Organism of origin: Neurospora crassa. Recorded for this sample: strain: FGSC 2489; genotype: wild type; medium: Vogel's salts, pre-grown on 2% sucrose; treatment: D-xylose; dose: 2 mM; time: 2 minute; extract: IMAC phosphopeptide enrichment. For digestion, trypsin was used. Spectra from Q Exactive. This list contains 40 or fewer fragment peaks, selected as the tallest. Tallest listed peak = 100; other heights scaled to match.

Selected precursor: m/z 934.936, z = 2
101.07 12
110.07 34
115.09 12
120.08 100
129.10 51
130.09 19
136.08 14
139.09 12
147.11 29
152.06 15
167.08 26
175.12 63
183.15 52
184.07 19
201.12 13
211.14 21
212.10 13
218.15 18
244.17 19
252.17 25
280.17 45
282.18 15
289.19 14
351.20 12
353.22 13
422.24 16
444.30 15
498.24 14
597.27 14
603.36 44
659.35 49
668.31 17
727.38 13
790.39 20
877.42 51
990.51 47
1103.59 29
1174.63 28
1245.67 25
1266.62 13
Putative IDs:
- DMS(ph)PIAALLSMPTASQR | 99%
Share of listed intensity explained: 36% | Cleavages seen: 8 of 16 | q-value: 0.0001 | Measured neutral mass: 1867.857 Da | Stretches of unproven order: D1-I5, P12-Q16
Peak labels: 175.12 [y1], 877.42 [y8], 659.35 [y6], 990.51 [y9], 1103.59 [y10], 1174.63 [y11], 1245.67 [y12], 790.39 [y7], 668.31 [b7-H3PO4], 282.18 [internal PIA], 597.27 [b6-H3PO4], 353.22 [internal PIAA], 101.07 [immonium Q]